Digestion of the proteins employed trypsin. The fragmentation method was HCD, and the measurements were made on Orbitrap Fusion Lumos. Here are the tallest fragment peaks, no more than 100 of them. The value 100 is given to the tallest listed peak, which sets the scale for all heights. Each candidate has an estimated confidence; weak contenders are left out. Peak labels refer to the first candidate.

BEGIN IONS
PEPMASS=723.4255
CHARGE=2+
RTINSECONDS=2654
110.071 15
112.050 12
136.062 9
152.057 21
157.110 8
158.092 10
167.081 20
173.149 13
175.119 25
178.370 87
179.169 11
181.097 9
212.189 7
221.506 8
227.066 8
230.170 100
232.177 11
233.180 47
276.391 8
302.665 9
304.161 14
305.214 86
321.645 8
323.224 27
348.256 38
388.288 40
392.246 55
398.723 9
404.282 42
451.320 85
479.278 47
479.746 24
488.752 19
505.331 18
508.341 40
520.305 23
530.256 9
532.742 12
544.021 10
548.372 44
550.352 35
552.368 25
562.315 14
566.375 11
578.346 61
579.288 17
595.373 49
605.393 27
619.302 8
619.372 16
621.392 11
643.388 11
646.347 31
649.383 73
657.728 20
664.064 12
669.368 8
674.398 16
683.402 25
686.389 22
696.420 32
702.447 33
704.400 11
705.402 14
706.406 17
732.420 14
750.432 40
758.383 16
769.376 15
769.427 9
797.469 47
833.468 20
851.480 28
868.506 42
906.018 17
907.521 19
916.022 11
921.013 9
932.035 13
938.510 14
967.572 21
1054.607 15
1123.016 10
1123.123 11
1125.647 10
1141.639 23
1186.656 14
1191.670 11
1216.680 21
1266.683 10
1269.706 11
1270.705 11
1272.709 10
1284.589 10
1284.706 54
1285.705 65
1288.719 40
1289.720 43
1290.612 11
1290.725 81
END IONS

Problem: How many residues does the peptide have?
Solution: Length: 9 residues.

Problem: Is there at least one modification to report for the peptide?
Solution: Yes, the peptide bears a TMTpro tag on the N-terminus and a TMTpro tag on K9.

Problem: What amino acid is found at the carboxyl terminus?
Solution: K, lysine.

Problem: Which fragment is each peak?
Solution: 451.320 y1, 508.341 y2, 595.373 y3, 696.420 y4, 797.469 y5, 868.506 y6, 967.572 y7, 1054.607 y8, 392.246 b1, 479.278 b2, 578.346 b3, 649.383 b4, 750.432 b5, 851.480 b6, 938.510 b7, 732.420 b5-H2O, 833.468 b6-H2O, 550.352 a3, 621.392 a4, 305.214 whole tag

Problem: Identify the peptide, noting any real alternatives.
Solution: {"[+304.2071]-SSVATTSGK[+304.2071]": 0.99}

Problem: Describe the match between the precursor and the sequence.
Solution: By calculation the m/z is 723.4264, which means an error of -1.2 ppm.